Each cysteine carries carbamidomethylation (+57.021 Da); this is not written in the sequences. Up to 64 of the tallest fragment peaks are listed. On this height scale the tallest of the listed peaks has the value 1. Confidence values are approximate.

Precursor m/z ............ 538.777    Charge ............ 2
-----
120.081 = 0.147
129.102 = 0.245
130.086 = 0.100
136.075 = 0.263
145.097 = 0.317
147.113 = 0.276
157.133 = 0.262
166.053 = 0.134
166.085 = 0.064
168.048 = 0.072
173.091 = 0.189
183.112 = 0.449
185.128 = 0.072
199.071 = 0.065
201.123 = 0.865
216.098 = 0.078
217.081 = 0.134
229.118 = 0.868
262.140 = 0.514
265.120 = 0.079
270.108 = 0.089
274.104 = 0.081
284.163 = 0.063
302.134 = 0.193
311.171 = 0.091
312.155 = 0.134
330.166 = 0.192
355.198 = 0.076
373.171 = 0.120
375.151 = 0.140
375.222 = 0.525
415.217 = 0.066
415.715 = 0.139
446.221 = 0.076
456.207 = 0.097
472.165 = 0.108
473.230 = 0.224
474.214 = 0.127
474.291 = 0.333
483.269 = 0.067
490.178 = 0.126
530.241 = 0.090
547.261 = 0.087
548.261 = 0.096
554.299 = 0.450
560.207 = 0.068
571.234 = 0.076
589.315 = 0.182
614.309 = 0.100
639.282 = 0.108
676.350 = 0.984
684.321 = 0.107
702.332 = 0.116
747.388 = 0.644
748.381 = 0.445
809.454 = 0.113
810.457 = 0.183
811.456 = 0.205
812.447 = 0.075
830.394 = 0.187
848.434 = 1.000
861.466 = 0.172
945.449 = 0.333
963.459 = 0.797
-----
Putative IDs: {"LDTASDVLDK": 0.99}
PTMs: none
Molecular formula: C45H77N11O19
Monoisotopic mass: 1075.5397 Da
Explained intensity: 66%
Bonds covered: 9 of 9
Protein match: Talin-1 (TLN1, Q9Y490)
Protein positions: 1152-1161
Species: Homo sapiens
Cleavage: one end was not made by the enzyme
Peak assignments:
-----
120.081 = 0.147 unknown
129.102 = 0.245 y_1-H2O
130.086 = 0.100 y_1-NH3
136.075 = 0.263 unknown
145.097 = 0.317 int TA-CO
147.113 = 0.276 y_1
157.133 = 0.262 unknown
166.053 = 0.134 unknown
166.085 = 0.064 unknown
168.048 = 0.072 unknown
173.091 = 0.189 int TA
183.112 = 0.449 unknown
185.128 = 0.072 unknown
199.071 = 0.065 int DT-H2O
201.123 = 0.865 a_2
216.098 = 0.078 unknown
217.081 = 0.134 int DT
229.118 = 0.868 b_2
262.140 = 0.514 y_2
265.120 = 0.079 unknown
270.108 = 0.089 unknown
274.104 = 0.081 int ASD
284.163 = 0.063 unknown
302.134 = 0.193 int SDV
311.171 = 0.091 unknown
312.155 = 0.134 b_3-H2O
330.166 = 0.192 b_3
355.198 = 0.076 unknown
373.171 = 0.120 int ASDV
375.151 = 0.140 int DTAS
375.222 = 0.525 y_3
415.217 = 0.066 int SDVL
415.715 = 0.139 y_8-H2O++
446.221 = 0.076 unknown
456.207 = 0.097 unknown
472.165 = 0.108 unknown
473.230 = 0.224 y_9-H2O++
474.214 = 0.127 unknown
474.291 = 0.333 y_4
483.269 = 0.067 unknown
490.178 = 0.126 unknown
530.241 = 0.090 unknown
547.261 = 0.087 unknown
548.261 = 0.096 unknown
554.299 = 0.450 unknown
560.207 = 0.068 unknown
571.234 = 0.076 unknown
589.315 = 0.182 y_5
614.309 = 0.100 unknown
639.282 = 0.108 unknown
676.350 = 0.984 y_6
684.321 = 0.107 b_7-H2O
702.332 = 0.116 b_7
747.388 = 0.644 y_7
748.381 = 0.445 unknown
809.454 = 0.113 unknown
810.457 = 0.183 unknown
811.456 = 0.205 unknown
812.447 = 0.075 unknown
830.394 = 0.187 unknown
848.434 = 1.000 y_8
861.466 = 0.172 unknown
945.449 = 0.333 y_9-H2O
963.459 = 0.797 y_9
-----

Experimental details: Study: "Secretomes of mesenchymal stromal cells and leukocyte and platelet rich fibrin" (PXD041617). Sample: Homo sapiens. Cleavage enzyme: trypsin. Instrument: LTQ Orbitrap Elite (fragmentation by HCD).